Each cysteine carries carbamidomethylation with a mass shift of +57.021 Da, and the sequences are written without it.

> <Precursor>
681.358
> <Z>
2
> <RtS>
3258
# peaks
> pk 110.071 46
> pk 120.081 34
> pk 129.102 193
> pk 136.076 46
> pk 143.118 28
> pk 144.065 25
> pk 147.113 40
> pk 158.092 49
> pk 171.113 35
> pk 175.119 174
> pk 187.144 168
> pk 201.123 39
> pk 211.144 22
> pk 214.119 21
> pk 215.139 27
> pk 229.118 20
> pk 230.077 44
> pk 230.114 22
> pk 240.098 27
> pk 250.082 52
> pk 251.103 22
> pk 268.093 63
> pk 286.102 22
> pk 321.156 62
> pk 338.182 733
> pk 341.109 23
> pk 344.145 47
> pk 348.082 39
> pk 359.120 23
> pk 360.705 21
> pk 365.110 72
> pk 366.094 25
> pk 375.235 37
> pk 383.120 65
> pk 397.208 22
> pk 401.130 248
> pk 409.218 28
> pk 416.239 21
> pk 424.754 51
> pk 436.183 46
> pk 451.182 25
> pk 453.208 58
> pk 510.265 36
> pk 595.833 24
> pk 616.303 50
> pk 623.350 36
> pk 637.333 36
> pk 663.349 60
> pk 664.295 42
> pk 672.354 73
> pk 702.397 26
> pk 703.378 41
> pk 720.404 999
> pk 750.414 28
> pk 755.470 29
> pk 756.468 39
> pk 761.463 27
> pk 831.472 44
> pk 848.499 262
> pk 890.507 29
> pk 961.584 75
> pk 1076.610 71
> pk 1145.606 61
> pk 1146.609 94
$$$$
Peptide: [+42.0106]-ENDIKPLTSFR (0.99)
Modifications: acetylation on the N-terminus
Monoisotopic mass: 1360.6987 Da
Intensity explained: 56%
Backbone bonds with an ion: 9 of 10
Organism: Homo sapiens
Observed mass: 1360.701 Da
Peak labels: 120.081 -> immonium F; 144.065 -> a1; 158.092 -> y1-17; 175.119 -> y1; 187.144 -> LT-28 internal; 201.123 -> DI-28 internal; 211.144 -> PL internal; 215.139 -> LT internal; 229.118 -> DI internal; 230.077 -> ND internal; 268.093 -> b2-18; 286.102 -> b2; 360.705 -> y6^2; 383.120 -> b3-18; 401.130 -> b3; 409.218 -> y3; 416.239 -> y7-17^2; 424.754 -> y7^2; 510.265 -> y4; 595.833 -> y10^2; 623.350 -> y5; 672.354 -> precursor-18^2; 702.397 -> y6-18; 703.378 -> y6-17; 720.404 -> y6; 831.472 -> y7-17; 848.499 -> y7; 961.584 -> y8; 1076.610 -> y9

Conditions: The sample analysed here came from Homo sapiens. A draft map of the human proteome built by deep proteomic profiling of 30 histologically normal human samples: 17 adult tissues, 7 fetal tissues and 6 purified primary blood cell types. Each sample was fractionated at protein level (SDS-PAGE gel) or peptide level (basic reversed-phase), and each fraction was analysed by high-resolution LC-MS/MS on two Orbitrap instruments. Conditions of this sample: clinical group: histologically normal; time: adult; material: natural killer cells; extract: SDS-PAGE gel protein fractionation; method: gel fractionation, LTQ Orbitrap Elite; fraction: 13. The digest was prepared with trypsin. Peptides were fragmented with HCD.